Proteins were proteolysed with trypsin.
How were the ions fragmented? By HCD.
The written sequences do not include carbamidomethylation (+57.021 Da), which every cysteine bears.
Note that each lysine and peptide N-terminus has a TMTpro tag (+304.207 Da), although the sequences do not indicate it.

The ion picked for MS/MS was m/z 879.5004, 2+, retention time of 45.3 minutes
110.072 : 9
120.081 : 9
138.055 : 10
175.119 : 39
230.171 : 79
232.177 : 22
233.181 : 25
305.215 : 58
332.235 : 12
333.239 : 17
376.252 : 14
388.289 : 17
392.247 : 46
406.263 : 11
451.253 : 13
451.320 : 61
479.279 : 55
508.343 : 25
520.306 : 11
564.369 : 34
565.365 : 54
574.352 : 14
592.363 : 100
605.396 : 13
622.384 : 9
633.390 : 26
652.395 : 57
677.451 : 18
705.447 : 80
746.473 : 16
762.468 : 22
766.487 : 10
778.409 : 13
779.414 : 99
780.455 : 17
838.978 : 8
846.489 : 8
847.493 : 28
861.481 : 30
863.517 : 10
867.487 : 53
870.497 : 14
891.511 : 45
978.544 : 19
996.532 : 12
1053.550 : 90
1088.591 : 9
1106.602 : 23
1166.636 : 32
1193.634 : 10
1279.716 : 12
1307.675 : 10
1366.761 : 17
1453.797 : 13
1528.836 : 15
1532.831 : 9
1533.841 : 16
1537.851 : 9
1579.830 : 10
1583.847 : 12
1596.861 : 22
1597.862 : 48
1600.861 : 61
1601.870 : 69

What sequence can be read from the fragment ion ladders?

The precursor ion at m/z 879.5004 carries charge 2+, so its neutral mass is 1756.986 Da.

y series, read from the C-terminus, starting from water plus a proton (19.018):
y1 451.320: +432.302 = K(+304.21)
y2 508.343: +57.023 = G
y3 565.365: +57.022 = G
y4 652.395: +87.030 = S
y5 780.455: +128.060 = Q
y6 867.487: +87.032 = S
y7 996.532: +129.045 = E
y8 1053.550: +57.018 = G
y9 1166.636: +113.086 = L/I
y10 1279.716: +113.080 = L/I
y11 1366.761: +87.045 = S
Intact peptide (MH+) less the final y ion: 391.23 = S with the terminal +304.21

The b ladder begins at 1.007 (a proton) and is read from the N-terminus:
b1 392.247: +391.240 = S with the terminal +304.21
b2 479.279: +87.032 = S
b3 592.363: +113.084 = L/I
b4 705.447: +113.084 = L/I
b5 762.468: +57.021 = G
b6 891.511: +129.043 = E
b7 978.544: +87.033 = S
b8 1106.602: +128.058 = Q
b9 1193.634: +87.032 = S
b 1307.675: +114.041 = maybe N, or G + G
Whole peptide (MH+, less water) minus the last b ion: 432.31 = K(+304.21)

The spectrum is assigned to SSLIGESQSGGK, calculated mass 1756.982 Da. The mass differences alone cannot distinguish L from I.

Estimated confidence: 0.99
Assigned peaks:
305.215 whole tag
392.247 b1
451.320 y1
479.279 b2
508.343 y2
564.369 a3
565.365 y3
574.352 b3-H2O
592.363 b3
652.395 y4
677.451 a4
705.447 b4
762.468 b5
780.455 y5
863.517 a6
867.487 y6
870.497 precursor-H2O(2+)
891.511 b6
978.544 b7
996.532 y7
1053.550 y8
1088.591 b8-H2O
1106.602 b8
1166.636 y9
1193.634 b9
1279.716 y10
1307.675 b11
1366.761 y11